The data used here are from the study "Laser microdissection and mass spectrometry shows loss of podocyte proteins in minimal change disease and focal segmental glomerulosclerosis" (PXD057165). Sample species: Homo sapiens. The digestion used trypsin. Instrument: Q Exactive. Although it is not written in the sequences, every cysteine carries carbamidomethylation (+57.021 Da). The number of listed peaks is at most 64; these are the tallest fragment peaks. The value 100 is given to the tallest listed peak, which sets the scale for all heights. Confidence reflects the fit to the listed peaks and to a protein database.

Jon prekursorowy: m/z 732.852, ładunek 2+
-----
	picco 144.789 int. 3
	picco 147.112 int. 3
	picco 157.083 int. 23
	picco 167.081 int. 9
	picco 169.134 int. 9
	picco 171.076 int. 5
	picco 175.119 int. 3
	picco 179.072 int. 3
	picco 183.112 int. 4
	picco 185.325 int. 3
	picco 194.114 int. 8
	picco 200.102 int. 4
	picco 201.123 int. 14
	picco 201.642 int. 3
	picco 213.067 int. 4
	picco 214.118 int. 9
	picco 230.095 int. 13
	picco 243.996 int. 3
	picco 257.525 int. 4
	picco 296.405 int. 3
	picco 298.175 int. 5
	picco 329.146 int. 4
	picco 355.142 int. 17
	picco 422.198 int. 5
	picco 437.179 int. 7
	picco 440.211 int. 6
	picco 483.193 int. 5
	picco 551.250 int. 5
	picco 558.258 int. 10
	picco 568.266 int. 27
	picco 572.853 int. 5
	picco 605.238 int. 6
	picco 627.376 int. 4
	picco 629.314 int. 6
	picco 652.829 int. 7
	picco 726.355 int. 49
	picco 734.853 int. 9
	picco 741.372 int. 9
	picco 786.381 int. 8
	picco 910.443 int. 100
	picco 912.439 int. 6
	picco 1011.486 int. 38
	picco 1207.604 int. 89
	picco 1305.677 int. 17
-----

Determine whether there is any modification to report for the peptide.
None.

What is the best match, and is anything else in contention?
  CPPVTPSPPCQPK (confidence 0.99)

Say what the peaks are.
{"147.112": "y1 +K", "726.355": "y6", "910.443": "y8 +PS", "1011.486": "y9 +T", "1207.604": "y11 +PV", "652.829": "y12++ +P", "355.142": "b3 +CPP", "230.095": "a2", "183.112": "internal-VT-H2O", "201.123": "internal-VT", "298.175": "internal-PVT"}

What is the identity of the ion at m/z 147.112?
The ion y1 accounts for m/z 147.112: the last residue (K), charge 1+.